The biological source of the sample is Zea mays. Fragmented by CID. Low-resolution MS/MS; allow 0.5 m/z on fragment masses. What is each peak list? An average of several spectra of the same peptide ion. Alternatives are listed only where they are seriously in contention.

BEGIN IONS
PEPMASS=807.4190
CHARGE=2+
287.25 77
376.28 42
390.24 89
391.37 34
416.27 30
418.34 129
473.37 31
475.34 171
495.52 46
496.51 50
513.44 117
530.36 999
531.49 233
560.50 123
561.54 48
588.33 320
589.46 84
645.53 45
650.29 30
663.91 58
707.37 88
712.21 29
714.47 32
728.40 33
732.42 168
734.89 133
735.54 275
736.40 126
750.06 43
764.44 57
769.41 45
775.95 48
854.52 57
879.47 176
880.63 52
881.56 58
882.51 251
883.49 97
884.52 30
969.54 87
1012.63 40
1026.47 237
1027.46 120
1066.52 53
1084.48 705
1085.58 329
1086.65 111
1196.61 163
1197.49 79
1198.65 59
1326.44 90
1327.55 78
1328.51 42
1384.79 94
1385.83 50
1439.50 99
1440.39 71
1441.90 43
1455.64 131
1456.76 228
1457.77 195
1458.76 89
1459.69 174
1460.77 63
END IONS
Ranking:
  [TMT6plex]-GMGLFFSDNQLR (prob. 0.99)
Modifications: a TMT 6/10/11-plex tag on the N-terminus
Protein: Peroxidase 1 (PER1, A5H8G4)
Order not fixed by the main ion series: L11-R12
Fragment annotation: b(1) 287.25 | a(2) 390.24 | y(3) 416.27 | b(2) 418.34 | b(3) 475.34 | y(4) 530.36 | y(4) iso1 531.49 | a(4) 560.50 | b(4) 588.33 | b(4) iso1 589.46 | y(5) 645.53 | a(5) 707.37 | y(6)-H2O 714.47 | y(6) 732.42 | b(5) 735.54 | b(5) iso1 736.40 | a(6) 854.52 | y(7) 879.47 | y(7) iso1 880.63 | b(6) 882.51 | b(6) iso1 883.49 | b(7) 969.54 | y(8) 1026.47 | y(8) iso1 1027.46 | b(8)-H2O 1066.52 | b(8) 1084.48 | b(8) iso1 1085.58 | y(10) 1196.61 | y(10) iso1 1197.49 | b(10) 1326.44